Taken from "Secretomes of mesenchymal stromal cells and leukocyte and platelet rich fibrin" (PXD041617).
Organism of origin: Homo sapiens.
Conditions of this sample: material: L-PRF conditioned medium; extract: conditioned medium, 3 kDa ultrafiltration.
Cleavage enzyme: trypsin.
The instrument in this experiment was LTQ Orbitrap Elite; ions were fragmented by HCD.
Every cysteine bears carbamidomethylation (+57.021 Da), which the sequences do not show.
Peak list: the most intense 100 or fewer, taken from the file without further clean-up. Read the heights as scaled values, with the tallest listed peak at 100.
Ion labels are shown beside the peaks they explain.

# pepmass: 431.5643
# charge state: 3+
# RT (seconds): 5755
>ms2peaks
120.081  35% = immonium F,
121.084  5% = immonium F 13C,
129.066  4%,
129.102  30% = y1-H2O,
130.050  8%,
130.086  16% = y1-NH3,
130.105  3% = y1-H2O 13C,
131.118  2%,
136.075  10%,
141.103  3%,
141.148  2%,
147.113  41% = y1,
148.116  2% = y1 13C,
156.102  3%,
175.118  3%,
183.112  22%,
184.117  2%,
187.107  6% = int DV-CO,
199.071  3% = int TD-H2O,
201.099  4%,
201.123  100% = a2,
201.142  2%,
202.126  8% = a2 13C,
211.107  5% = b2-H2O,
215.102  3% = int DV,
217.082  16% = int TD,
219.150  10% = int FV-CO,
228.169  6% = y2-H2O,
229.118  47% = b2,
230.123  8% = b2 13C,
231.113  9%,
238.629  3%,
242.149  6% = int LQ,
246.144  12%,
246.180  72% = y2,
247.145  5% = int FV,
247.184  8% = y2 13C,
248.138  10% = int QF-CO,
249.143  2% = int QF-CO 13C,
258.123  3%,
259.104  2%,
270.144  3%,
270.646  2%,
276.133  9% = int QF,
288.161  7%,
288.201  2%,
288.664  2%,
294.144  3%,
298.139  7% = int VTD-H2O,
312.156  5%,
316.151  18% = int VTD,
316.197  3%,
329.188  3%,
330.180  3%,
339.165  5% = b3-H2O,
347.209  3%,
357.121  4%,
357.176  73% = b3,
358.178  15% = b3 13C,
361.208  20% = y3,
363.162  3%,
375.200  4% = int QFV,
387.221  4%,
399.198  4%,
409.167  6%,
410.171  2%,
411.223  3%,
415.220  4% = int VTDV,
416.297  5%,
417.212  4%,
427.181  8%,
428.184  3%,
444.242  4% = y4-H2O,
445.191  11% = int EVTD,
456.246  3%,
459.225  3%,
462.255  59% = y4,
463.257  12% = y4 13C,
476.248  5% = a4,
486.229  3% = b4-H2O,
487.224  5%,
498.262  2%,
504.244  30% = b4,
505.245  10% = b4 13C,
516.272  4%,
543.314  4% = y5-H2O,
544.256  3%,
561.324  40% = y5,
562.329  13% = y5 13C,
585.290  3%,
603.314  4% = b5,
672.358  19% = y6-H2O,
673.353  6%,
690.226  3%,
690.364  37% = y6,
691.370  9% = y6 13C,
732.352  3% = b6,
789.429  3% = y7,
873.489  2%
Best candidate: DLQFVEVTDVK
ID confidence: high, 99%
Mods: none
Elemental formula: C58H93N13O20
Calculated mass: 1291.6660 Da
Share of listed intensity explained: 80%
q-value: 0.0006
Protein match: Fibronectin (FN1, P02751)
Location: 912-922
Protein's organism: Homo sapiens
Residues whose order the peaks leave open: D1-L2